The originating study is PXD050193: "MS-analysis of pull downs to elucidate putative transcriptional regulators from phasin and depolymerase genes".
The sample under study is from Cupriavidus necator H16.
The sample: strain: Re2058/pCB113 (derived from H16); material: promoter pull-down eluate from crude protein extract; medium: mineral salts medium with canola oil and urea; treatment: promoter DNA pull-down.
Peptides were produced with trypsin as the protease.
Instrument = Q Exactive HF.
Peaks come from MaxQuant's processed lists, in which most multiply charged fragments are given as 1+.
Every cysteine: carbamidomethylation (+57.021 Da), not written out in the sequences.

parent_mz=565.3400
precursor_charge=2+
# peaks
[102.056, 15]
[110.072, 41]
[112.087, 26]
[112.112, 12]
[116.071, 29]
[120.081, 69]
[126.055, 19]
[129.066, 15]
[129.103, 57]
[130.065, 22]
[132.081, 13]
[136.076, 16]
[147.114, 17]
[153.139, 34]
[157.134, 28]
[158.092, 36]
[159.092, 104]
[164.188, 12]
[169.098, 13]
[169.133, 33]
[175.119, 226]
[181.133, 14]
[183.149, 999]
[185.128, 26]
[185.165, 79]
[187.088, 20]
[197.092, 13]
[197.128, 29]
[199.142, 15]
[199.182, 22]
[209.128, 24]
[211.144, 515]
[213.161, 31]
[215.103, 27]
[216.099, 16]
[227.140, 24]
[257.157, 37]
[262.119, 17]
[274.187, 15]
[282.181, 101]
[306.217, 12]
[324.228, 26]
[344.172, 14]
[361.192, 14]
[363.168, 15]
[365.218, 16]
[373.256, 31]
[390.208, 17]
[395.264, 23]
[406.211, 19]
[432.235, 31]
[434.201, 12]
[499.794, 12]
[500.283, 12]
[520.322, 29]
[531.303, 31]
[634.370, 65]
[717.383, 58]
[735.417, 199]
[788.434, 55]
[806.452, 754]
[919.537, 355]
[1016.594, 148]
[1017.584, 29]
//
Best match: LPIATNFVVR
Confidence in the match: confident, 99%
Chemical formula: C53H88N14O13
Calculated mass: 1128.6655 Da
Error: -0.1 ppm
Share of listed intensity explained: 79%
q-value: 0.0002
Protein's organism: Cupriavidus necator
Fragment ions:
112.087 → imm R-NH3
120.081 → imm F
157.134 → int. IA-CO
158.092 → y1-NH3+
175.119 → y1+
183.149 → a2+
185.128 → int. IA
199.142 → int. VV
211.144 → b2+
216.099 → int. TN
262.119 → int. NF
274.187 → y2+
282.181 → int. PIA
306.217 → b3-H2O+
324.228 → b3+
363.168 → int. TNF
373.256 → y3+
395.264 → b4+
434.201 → int. ATNF
499.794 → y9-H2O++
500.283 → y9-NH3++
520.322 → y4+
634.370 → y5+
735.417 → y6+
788.434 → y7-H2O+
806.452 → y7+
919.537 → y8+
1016.594 → y9+